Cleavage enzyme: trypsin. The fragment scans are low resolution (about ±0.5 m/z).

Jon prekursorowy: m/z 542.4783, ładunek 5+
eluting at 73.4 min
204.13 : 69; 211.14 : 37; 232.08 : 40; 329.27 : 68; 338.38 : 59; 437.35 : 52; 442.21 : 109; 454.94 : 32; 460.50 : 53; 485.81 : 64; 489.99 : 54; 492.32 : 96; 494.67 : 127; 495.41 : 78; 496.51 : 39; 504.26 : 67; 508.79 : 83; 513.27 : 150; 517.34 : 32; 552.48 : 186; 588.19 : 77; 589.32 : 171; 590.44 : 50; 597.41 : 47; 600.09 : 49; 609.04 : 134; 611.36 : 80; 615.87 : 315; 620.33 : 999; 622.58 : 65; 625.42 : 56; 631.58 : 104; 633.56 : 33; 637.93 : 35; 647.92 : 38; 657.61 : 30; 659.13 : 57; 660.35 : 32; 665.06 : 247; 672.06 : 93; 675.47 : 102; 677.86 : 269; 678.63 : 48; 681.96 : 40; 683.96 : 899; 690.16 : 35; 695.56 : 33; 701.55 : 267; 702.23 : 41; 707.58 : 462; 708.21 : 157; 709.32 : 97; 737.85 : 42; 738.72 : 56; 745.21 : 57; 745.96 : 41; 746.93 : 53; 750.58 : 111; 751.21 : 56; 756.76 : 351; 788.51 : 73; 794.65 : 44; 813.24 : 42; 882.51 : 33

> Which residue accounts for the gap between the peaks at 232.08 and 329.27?
The peaks are 97.19 apart, matching proline (P) with residue mass 97.05.

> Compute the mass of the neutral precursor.
2707.355 Da, calculated as (m/z − 1.00728) × 5.

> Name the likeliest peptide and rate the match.
C(+57.02)APLFAGTEHHASLIDSLLHTVYR
Certainty: almost certain
Lower-ranked matches: none

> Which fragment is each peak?
204.13 (a2); 232.08 (b2); 329.27 (b3); 437.35 (y3); 442.21 (b4); 552.48 (y9(2+)); 589.32 (b5); 590.44 (b5 iso1); 609.04 (y10(2+)); 665.06 (y17(3+)); 675.47 (y5); 683.96 (y18(3+)); 707.58 (y19(3+)); 746.93 (b14(2+)); 756.76 (y20(3+)); 788.51 (y6)

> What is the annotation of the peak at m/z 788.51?
You are looking at y6 at m/z 788.51, which corresponds to the last 6 residues (LHTVYR), charge 1+.

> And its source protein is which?
Ryanodine receptor 2 (Ryr2, E9Q401, Mus musculus), residues 2530 to 2553; the same sequence is also encoded elsewhere (other genes: 1).

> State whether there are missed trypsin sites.
No missed cleavages.